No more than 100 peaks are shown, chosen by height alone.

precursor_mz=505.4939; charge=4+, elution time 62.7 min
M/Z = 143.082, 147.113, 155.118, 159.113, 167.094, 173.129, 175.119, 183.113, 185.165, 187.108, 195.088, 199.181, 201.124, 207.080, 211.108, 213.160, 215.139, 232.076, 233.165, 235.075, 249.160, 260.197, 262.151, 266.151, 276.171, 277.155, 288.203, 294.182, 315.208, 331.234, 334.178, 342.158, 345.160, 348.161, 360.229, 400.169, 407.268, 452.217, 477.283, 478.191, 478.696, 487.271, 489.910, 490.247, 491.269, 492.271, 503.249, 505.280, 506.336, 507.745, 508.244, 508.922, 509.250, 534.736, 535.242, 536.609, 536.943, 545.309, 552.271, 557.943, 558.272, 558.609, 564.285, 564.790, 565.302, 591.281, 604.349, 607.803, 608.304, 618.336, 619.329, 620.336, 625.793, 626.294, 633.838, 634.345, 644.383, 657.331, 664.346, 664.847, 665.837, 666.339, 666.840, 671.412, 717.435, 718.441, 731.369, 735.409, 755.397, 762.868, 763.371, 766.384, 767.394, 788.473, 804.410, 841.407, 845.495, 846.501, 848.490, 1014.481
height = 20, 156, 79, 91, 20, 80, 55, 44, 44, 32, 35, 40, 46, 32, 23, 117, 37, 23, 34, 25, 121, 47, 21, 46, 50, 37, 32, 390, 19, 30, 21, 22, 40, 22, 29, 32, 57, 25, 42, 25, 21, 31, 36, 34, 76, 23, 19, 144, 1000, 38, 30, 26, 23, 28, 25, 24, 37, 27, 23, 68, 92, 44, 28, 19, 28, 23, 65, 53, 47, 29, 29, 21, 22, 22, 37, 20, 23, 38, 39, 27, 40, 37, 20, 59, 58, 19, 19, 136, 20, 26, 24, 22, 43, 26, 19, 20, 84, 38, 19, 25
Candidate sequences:
#1 M(ox)SIFGHSM(ox)GGHGALIC(cam)ALK | secure
Chemical formula: C86H139N25O25S3
Monoisotopic mass: 2017.9536 Da
Mass error: -3.5 ppm
Bond coverage: 13 of 18
From protein: S-formylglutathione hydrolase (ESD, P10768)
Location: 143-161
Organism: Homo sapiens
Neutral mass: 2017.946 Da
Residues the ladder does not order: M1-S2, S7-H11
Fragment annotation: y1 = 147.113 | y2 = 260.197 | y3 = 331.234 | y4 = 491.269 | y5 = 604.349 | y6 = 717.435 | y7 = 788.473 | y8 = 845.495 | y13^2+ = 665.837 | y14^3+ = 489.910 | y15^2+ = 762.868 | y15^3+ = 508.922 | y16^3+ = 557.943 | b2 = 235.075 | b3 = 348.161 | b6^2+ = 345.160 | y13-CH4SO^2+ = 633.838 | y13-NH3^2+ = 657.331 | a2 = 207.080 | int(FGH) = 342.158 | y14^3+ isotope = 490.247 | y4 isotope = 492.271 | y13-CH4SO^2+ isotope = 634.345 | y13^2+ isotope = 666.339 | y13^2+ 2nd isotope = 666.840 | y6 isotope = 718.441 | y15^2+ isotope = 763.371 | y8 isotope = 846.501

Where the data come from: Source species: Homo sapiens. Sample details: time: 7 h; method: label-free. Enzyme: trypsin. Fragmentation used: HCD.